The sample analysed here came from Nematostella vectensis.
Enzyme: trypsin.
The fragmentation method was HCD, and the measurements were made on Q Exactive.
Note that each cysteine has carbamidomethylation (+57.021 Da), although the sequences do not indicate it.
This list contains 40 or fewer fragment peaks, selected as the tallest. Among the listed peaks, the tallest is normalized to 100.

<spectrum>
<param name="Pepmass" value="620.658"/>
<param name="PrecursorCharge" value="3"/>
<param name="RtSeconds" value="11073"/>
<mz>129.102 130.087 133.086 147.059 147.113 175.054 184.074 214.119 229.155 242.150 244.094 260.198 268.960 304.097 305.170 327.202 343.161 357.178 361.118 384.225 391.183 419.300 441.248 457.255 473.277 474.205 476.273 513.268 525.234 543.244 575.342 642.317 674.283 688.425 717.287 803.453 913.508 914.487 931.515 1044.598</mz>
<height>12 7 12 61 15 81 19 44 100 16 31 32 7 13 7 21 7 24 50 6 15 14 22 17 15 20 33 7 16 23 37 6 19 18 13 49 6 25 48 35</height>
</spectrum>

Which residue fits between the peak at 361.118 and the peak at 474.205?
The gap is 113.087, which matches leucine or isoleucine (L/I), residue mass 113.084.

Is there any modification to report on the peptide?
Yes; carbamylation on the N-terminus.

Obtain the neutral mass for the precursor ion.
The m/z less the proton mass (1.00728), all multiplied by 3, is 1858.952 Da.

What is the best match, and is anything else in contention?
(+43.01)-MEGLQDVIQDIVSEIK (0.90)

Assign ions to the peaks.
129.102: y1-18; 130.087: y1-17; 147.059: a1; 147.113: y1; 175.054: b1; 242.150: internal-LQ; 244.094: internal-QD; 260.198: y2; 304.097: b2; 343.161: internal-QDV; 357.178: internal-LQD; 361.118: b3; 457.255: y8-18^2; 474.205: b4; 476.273: y4; 575.342: y5; 688.425: y6; 717.287: b6; 803.453: y7; 913.508: y8-18; 914.487: y8-17; 931.515: y8; 1044.598: y9

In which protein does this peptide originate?
Vitellogenin (NEMVEDRAFT_v1g205229, A7S177), residues 768 to 783.